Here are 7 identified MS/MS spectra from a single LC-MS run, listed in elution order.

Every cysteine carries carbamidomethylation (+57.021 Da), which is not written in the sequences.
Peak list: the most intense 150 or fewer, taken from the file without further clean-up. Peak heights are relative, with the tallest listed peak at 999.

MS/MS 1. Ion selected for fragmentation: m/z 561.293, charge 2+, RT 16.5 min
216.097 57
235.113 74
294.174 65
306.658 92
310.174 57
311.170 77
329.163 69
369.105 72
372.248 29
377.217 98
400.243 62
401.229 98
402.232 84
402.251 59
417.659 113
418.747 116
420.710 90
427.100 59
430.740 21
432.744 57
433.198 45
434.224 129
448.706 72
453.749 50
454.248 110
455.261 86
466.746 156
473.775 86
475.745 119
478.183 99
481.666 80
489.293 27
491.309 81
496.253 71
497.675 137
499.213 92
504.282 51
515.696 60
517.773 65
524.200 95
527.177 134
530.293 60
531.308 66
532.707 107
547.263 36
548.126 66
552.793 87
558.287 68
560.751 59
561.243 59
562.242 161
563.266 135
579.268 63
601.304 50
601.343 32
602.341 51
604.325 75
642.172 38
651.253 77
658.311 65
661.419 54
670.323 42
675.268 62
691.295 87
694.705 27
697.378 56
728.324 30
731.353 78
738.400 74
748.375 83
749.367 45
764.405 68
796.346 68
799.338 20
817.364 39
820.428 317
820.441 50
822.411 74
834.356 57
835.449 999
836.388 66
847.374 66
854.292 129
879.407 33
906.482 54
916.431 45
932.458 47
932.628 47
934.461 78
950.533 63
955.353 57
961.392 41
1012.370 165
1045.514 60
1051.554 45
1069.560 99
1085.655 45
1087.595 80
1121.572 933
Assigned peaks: 402.251 (y3) | 530.293 (y4) | 601.343 (y5) | 738.400 (y6) | 835.449 (y7) | 906.482 (y8) | 453.749 (y8²⁺) | 517.773 (y9²⁺) | 216.097 (b2) | 817.364 (b8-NH3) | 1121.572 (precursor)
Sequence: SQAPHAQNLR
Reliability: 99%
Modifications: none | Bonds covered: 7 of 9 | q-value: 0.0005

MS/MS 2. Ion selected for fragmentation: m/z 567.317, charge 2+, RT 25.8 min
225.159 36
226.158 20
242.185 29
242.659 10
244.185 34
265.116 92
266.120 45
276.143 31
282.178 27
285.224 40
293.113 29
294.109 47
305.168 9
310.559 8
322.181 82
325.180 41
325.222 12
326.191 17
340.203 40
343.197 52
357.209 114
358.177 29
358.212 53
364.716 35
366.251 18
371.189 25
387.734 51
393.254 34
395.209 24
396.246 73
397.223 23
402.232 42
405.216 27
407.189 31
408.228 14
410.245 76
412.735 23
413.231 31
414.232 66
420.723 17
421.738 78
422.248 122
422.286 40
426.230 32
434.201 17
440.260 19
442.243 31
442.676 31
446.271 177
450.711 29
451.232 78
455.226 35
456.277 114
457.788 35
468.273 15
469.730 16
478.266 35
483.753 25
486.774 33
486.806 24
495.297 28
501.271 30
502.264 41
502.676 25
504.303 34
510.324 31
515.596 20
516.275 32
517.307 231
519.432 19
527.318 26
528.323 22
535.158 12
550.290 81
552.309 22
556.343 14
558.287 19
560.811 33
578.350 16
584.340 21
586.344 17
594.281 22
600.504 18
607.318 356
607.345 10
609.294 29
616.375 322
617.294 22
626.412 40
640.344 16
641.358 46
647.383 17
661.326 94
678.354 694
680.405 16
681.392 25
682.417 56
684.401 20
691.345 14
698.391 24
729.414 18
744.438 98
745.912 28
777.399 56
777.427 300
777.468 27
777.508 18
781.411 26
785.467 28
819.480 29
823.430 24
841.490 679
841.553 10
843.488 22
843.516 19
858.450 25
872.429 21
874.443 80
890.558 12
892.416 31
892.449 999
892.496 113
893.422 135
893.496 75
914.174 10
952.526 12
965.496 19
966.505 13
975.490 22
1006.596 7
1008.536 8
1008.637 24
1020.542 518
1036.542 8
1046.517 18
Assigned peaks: 322.181 (y2) | 451.232 (y3) | 550.290 (y4) | 607.318 (y5) | 678.354 (y6) | 777.427 (y7) | 892.449 (y8) | 1020.542 (y9) | 242.185 (b2) | 357.209 (b3) | 456.277 (b4) | 527.318 (b5) | 584.340 (b6) | 434.201 (y3-NH3) | 661.326 (y6-NH3) | 874.443 (y8-H2O) | 502.264 (y9-NH3²⁺) | 225.159 (b2-NH3) | 556.343 (a6) | 343.197 (int. KDV) | 414.232 (int. KDVA) | 358.212 (b3+i)
Sequence: LKDVAGVEFR
Reliability: 99%
Modifications: none | Bonds covered: 8 of 9 | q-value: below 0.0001

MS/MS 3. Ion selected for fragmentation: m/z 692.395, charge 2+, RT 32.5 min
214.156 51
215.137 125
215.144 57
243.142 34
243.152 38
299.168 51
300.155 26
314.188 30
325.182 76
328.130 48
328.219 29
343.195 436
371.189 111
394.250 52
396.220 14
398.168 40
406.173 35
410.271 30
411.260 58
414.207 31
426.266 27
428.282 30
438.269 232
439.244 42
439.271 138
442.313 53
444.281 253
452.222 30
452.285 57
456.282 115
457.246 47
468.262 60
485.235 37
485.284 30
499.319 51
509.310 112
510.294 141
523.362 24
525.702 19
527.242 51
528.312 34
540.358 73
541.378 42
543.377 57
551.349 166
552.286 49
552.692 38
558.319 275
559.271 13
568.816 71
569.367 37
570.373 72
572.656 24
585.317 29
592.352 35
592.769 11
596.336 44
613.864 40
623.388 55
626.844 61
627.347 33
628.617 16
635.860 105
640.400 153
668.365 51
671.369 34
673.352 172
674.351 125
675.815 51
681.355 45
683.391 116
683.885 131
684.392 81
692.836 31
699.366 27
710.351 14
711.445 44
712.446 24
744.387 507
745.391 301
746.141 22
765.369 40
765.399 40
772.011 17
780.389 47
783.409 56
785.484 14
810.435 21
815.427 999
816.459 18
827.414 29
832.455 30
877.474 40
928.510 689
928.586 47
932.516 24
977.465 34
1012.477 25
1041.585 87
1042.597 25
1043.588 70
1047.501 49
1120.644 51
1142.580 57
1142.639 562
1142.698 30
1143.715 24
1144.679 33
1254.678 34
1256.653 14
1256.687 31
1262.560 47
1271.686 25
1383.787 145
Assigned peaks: 444.281 (y4) | 558.319 (y5) | 673.352 (y6) | 744.387 (y7) | 815.427 (y8) | 928.510 (y9) | 1041.585 (y10) | 1142.639 (y11) | 635.860 (y12²⁺) | 343.195 (b3) | 456.282 (b4) | 569.367 (b5) | 640.400 (b6) | 711.445 (b7) | 426.266 (y4-H2O) | 626.844 (y12-H2O²⁺) | 325.182 (b3-H2O) | 438.269 (b4-H2O) | 551.349 (b5-H2O) | 623.388 (b6-NH3) | 214.156 (a2) | 683.391 (precursor-H2O²⁺) | 683.885 (precursor-NH3²⁺) | 1383.787 (precursor) | 215.137 (int. TI) | 398.168 (int. ADNP) | 439.271 (b4-H2O+i) | 627.347 (y12-H2O²⁺+i) | 674.351 (y6+i) | 684.392 (precursor-NH3²⁺+i) | 712.446 (b7+i) | 745.391 (y7+i) | 1042.597 (y10+i)
Sequence: IQTILAADNPVTK
Reliability: 99%
Modifications: none | Bonds covered: 9 of 12 | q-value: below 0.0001

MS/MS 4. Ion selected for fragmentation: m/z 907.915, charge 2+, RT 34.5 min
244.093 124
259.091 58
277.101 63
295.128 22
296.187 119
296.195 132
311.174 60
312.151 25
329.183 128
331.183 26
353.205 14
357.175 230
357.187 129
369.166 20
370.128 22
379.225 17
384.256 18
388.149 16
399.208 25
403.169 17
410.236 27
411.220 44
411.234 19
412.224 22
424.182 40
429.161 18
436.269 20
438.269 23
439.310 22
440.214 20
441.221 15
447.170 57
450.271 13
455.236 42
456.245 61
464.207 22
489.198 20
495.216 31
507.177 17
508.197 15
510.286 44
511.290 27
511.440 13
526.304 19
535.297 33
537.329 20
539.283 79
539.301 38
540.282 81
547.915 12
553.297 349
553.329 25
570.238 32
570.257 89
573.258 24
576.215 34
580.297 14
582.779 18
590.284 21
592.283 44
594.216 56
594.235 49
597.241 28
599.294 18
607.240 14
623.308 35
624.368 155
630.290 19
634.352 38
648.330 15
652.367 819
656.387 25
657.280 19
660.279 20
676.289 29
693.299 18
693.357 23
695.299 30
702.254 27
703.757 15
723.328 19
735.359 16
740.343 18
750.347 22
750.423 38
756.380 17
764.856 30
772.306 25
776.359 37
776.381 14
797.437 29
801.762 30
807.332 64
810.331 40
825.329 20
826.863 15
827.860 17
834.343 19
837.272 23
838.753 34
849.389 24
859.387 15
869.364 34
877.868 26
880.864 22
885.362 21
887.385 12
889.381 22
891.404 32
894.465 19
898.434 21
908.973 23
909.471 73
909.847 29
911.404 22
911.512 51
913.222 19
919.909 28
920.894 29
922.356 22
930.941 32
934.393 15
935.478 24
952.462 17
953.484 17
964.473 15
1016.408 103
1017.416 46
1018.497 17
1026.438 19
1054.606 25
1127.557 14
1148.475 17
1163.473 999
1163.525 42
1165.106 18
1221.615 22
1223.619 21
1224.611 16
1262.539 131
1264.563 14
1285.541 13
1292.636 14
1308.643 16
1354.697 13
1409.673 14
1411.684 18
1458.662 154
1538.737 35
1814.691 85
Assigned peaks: 277.101 (y2) | 594.216 (y5) | 693.299 (y6) | 807.332 (y8) | 922.356 (y9) | 1163.473 (y12) | 1262.539 (y13) | 1458.662 (y15) | 244.093 (b3) | 357.175 (b4) | 553.297 (b6) | 652.367 (b7) | 1221.615 (b14) | 1308.643 (b15) | 1409.673 (b16) | 1538.737 (b17) | 259.091 (y2-H2O) | 576.215 (y5-H2O) | 535.297 (b6-H2O) | 634.352 (b7-H2O) | 329.183 (a4) | 624.368 (a7) | 296.195 (int. PVV) | 447.170 (int. STEE) | 450.271 (int. PVVPG)
Sequence: DAGIPVVPGSDGGVSTEEE
Reliability: 90%
Modifications: none | Bonds covered: 11 of 18 | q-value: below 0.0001

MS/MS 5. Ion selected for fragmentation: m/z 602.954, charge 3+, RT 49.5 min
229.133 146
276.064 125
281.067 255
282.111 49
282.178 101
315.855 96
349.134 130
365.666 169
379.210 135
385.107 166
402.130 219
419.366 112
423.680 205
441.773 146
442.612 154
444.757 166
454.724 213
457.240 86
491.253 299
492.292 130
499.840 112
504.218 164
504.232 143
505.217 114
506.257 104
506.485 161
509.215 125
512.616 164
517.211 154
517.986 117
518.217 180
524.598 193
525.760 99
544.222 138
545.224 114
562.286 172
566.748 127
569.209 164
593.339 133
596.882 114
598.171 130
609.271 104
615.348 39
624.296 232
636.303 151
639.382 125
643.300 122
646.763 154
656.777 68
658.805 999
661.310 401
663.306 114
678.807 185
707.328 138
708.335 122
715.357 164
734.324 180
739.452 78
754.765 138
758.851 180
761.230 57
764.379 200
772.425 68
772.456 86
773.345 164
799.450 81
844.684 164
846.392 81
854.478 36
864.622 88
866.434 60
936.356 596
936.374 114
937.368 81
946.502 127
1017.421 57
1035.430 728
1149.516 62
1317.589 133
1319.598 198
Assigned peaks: 491.253 (y4) | 562.286 (y5) | 772.425 (y7) | 661.310 (b6) | 936.356 (b8) | 1035.430 (b9) | 518.217 (b9²⁺) | 566.748 (b10²⁺) | 658.805 (b12²⁺) | 707.328 (b13²⁺) | 544.222 (b5-H2O) | 643.300 (b6-H2O) | 1017.421 (b9-H2O) | 509.215 (b9-H2O²⁺) | 639.382 (int. PLAPLF)
Sequence: HHGETVCDVPLAPLFD
Reliability: 90%
Modifications: only the fixed ones | Bonds covered: 7 of 15 | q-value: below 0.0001

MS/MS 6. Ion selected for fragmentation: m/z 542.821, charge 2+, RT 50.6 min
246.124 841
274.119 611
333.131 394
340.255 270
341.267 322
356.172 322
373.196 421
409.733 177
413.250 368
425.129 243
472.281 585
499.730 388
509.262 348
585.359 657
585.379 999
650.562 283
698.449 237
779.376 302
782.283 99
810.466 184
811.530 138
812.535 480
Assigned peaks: 472.281 (y4) | 585.359 (y5) | 698.449 (y6) | 811.530 (y7) | 274.119 (b2) | 246.124 (a2)
Sequence: SWLLLVKPE
Reliability: 99%
Modifications: none | Bonds covered: 4 of 8 | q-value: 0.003

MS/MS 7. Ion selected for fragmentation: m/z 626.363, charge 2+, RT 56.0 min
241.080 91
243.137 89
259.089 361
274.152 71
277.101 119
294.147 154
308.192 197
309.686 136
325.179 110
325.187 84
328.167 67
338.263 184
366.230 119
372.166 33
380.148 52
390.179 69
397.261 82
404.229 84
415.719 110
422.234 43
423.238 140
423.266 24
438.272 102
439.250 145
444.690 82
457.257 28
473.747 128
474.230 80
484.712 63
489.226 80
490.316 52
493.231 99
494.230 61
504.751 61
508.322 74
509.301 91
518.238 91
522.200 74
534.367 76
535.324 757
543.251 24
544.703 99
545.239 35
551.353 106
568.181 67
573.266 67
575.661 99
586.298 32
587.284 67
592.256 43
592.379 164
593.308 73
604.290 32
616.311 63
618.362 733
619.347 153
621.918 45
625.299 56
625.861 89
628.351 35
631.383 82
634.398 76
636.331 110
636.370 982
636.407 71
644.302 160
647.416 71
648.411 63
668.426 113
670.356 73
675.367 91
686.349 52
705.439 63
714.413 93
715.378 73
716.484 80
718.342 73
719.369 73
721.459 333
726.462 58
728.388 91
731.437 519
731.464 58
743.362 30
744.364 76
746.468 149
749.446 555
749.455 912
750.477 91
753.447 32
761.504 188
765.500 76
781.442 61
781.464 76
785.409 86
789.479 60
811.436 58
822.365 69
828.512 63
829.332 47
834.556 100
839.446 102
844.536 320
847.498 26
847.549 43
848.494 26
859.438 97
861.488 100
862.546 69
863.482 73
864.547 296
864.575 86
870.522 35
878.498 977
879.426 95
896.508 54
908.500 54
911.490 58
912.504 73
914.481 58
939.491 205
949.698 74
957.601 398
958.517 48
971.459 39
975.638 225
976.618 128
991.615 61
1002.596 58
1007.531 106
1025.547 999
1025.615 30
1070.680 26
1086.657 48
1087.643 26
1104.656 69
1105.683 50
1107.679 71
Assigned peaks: 277.101 (y2) | 1025.547 (y9) | 534.367 (b5) | 648.411 (b6) | 761.504 (b7) | 862.546 (b8) | 975.638 (b9) | 1104.656 (b10) | 259.089 (y2-H2O) | 911.490 (y8-NH3) | 1007.531 (y9-H2O) | 631.383 (b6-NH3) | 844.536 (b8-H2O) | 957.601 (b9-H2O) | 1086.657 (b10-H2O) | 1087.643 (b10-NH3)
Sequence: LLPPLNLTIEE
Reliability: 99%
Modifications: none | Bonds covered: 7 of 10 | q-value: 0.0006

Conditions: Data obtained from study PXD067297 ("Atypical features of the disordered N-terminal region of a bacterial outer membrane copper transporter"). Sampled organism(s): Caulobacter vibrioides NA1000. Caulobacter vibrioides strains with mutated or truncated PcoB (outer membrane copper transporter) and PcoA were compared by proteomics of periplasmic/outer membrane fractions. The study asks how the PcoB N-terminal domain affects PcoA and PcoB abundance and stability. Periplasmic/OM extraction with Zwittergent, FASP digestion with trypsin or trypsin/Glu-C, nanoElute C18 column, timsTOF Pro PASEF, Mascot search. The sample: strain: NA1000; medium: PYE. The enzyme used for digestion was trypsin. The instrument was timsTOF Pro.